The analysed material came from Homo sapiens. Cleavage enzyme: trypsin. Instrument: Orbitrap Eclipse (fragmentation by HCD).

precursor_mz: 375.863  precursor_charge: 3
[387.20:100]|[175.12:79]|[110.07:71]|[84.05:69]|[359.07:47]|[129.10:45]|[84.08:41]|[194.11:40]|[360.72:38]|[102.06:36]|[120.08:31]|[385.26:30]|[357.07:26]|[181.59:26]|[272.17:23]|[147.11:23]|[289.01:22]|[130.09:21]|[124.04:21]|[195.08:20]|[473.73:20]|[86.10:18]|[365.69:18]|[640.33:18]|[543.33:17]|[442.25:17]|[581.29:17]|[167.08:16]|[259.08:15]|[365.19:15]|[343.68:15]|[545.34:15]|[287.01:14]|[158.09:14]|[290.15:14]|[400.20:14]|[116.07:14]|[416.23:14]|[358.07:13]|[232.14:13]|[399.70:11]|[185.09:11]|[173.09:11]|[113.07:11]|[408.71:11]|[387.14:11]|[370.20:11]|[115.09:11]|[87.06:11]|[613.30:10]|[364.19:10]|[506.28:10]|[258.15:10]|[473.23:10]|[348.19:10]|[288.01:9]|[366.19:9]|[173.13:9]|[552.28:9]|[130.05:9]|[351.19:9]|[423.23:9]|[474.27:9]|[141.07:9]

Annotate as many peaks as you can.
y1 at 175.12, y2 at 290.15, y3 at 387.20, y3^2 at 194.11, y7^2 at 364.19, y8^2 at 442.25, y9^2 at 506.28, b6 at 640.33, b7^2 at 370.20, y1-NH3 at 158.09, y6-NH3 at 613.30, a1 at 87.06, immonium Q-NH3 at 84.05

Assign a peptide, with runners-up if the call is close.
NQRPSGVPDR
Confidence: firm

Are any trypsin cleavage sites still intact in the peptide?
No.

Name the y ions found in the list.
y1, y2, y3, y7, y8 and y9.

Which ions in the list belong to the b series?
b6 and b7.